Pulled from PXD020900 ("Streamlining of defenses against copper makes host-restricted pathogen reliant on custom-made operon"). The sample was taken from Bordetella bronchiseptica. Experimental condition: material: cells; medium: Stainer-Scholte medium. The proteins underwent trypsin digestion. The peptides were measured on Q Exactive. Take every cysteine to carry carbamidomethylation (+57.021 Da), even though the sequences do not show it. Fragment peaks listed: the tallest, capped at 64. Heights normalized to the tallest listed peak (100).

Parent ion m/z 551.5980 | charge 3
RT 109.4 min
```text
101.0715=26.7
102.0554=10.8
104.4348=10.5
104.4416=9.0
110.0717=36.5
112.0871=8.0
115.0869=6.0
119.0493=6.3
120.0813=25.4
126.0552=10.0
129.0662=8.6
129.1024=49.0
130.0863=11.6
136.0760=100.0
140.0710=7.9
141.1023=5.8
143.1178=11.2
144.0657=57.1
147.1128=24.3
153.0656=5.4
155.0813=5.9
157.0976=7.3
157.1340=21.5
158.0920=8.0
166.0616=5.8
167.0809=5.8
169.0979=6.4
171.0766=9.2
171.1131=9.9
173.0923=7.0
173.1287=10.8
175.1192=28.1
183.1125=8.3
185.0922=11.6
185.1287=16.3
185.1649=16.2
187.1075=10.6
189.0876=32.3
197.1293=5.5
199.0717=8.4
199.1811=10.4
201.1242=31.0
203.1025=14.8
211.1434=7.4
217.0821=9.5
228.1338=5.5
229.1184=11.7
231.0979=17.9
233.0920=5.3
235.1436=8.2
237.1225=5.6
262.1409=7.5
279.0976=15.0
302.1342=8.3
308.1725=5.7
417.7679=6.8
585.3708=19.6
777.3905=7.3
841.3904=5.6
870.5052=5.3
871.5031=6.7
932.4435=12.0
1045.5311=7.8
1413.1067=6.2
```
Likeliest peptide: DTYDLIAERGEQDK
Confidence: fairly confident
Alternative assignments: nothing close
Modifications: none; Chemical formula: C69H109N19O28; Mass error: +1.9 ppm; Backbone bonds with an ion: 5 of 13; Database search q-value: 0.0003; Protein match: Metallo-beta-lactamase domain protein (L490_0647, A0ABR4RNL4); Residues: 101-114; Precursor neutral mass: 1651.772 Da
Peak assignments:
| m/z | ion |
|---|---|
| 101.0715 | imm Q |
| 102.0554 | imm E |
| 112.0871 | imm R-NH3 |
| 129.1024 | y1-H2O |
| 130.0863 | y1-NH3 |
| 136.0760 | imm Y |
| 147.1128 | y1 |
| 189.0876 | a2 |
| 199.0717 | b2-H2O |
| 217.0821 | b2 |
| 262.1409 | y2 |
| 932.4435 | y8 |
| 1045.5311 | y9 |